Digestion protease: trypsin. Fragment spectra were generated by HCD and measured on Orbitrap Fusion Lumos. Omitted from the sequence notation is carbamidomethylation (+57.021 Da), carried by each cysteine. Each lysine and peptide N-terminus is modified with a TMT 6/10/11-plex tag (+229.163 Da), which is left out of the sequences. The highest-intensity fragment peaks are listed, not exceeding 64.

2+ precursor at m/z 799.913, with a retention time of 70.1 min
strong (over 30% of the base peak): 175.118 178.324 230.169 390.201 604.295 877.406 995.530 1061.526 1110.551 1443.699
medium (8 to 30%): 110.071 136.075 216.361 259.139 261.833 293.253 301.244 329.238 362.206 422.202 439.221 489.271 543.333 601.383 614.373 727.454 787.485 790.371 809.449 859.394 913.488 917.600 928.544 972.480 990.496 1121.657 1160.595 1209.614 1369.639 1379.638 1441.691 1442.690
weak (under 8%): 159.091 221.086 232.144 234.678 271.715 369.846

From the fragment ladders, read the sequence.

The precursor is at m/z 799.913, its charge is 2+, and its neutral mass is 1597.811 Da.

From the C-terminus, the y series, with water plus one proton (19.018) as its origin:
y1 175.118: +156.100 = R
y? 809.449: +634.331 = an unread stretch
y? 995.530: +186.081 = W
y? 1110.551: +115.021 = D
y? 1209.614: +99.063 = V
Interval from the last y ion to the full peptide (MH+): 389.20 = C(+57.02) with the terminal +229.16

Beginning at a proton (1.007), read the b ions from the N-terminus:
b1 390.201: +389.194 = C(+57.02) with the terminal +229.16
b2 489.271: +99.070 = V
b3 604.295: +115.024 = D
b4 790.371: +186.076 = W
b5 877.406: +87.035 = S
b6 990.496: +113.090 = L/I
b7 1061.526: +71.030 = A
b8 1160.595: +99.069 = V
Delta (MH+ - H2O - last b): 420.21 = an unread stretch

Given the precursor mass, the b ion at 1160.595 and the y ion at 175.118 break bonds that are 264.11 apart: tentatively T + Y, order unknown

Partial sequence: CVDWSLAV(264.11 Da)R. I and L are not distinguished.

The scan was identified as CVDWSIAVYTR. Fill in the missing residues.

Gap 264.11 -> YT (264.111)
Whole peptide: calculated 1597.813 Da, measured 1597.811.

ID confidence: secure
Peak labels: 995.530 is y8, 230.169 is intact tag, 604.295 is b3, 390.201 is b1, 877.406 is b5, 1061.526 is b7, 175.118 is y1, 1110.551 is y9, 990.496 is b6, 859.394 is b5-H2O, 1209.614 is y10, 1160.595 is b8, 362.206 is a1, 790.371 is b4, 136.075 is immonium Y, 809.449 is y7, 489.271 is b2, 259.139 is y2-NH3, 422.202 is y3-NH3, 972.480 is b6-H2O, 159.091 is immonium W